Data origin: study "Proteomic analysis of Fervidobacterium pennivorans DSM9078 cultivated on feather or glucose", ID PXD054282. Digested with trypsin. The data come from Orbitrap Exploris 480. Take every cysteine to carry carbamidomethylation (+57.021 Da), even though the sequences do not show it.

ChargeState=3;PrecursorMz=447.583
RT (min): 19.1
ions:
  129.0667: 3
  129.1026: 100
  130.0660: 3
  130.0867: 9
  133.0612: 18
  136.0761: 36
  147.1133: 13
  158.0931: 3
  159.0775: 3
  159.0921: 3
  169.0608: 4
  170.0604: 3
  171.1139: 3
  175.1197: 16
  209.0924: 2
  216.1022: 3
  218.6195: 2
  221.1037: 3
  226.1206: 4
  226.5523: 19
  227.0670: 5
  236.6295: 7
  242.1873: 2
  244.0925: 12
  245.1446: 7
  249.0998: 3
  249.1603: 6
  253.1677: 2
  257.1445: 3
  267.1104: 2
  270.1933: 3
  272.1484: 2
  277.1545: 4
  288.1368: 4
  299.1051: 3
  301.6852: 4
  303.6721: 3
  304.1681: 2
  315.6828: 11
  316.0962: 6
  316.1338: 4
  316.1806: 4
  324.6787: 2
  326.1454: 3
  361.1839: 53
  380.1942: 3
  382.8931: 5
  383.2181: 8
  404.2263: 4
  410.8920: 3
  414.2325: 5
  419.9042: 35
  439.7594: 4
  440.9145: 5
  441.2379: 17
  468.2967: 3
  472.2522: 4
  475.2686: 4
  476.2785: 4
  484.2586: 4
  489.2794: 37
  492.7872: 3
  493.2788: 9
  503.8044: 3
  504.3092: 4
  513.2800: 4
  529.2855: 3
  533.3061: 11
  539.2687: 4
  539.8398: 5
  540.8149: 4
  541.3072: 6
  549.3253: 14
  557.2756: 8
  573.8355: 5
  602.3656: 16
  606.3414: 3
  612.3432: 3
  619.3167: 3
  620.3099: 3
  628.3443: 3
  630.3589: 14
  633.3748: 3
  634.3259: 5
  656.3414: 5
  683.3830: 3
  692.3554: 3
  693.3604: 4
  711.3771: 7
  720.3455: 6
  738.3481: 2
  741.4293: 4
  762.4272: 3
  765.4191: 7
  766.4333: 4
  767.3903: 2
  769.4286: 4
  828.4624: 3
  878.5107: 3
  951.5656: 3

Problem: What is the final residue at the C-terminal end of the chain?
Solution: The residue is lysine (K).

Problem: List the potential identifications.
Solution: DQLRPTPGSNKK
Assignment confidence: 0.90
Other contenders: none in contention

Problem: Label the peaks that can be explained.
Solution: 129.1026 y1-H2O; 549.3253 y10 2+; 630.3589 y6; 147.1133 y1; 244.0925 b2; 315.6828 y6 2+; 533.3061 y5; 130.0867 y1-NH3; 711.3771 b6; 227.0670 b2-NH3; 693.3604 b6-H2O; 513.2800 b4; 476.2785 y4; 540.8149 y10-NH3 2+; 683.3830 a6; 612.3432 y6-H2O; 257.1445 b4 2+; 216.1022 a2; 492.7872 y9 2+; 828.4624 y8

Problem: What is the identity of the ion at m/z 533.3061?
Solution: What appears at m/z 533.3061 is y5, namely the last 5 residues (GSNKK), charge 1+.

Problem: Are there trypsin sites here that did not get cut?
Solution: 1, C-terminal to K11.

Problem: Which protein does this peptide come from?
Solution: Large ribosomal subunit protein uL15 (rplO, H9UD78), residues 8 to 19.

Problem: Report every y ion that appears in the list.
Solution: y1, y4, y5, y6, y8, y9 and y10.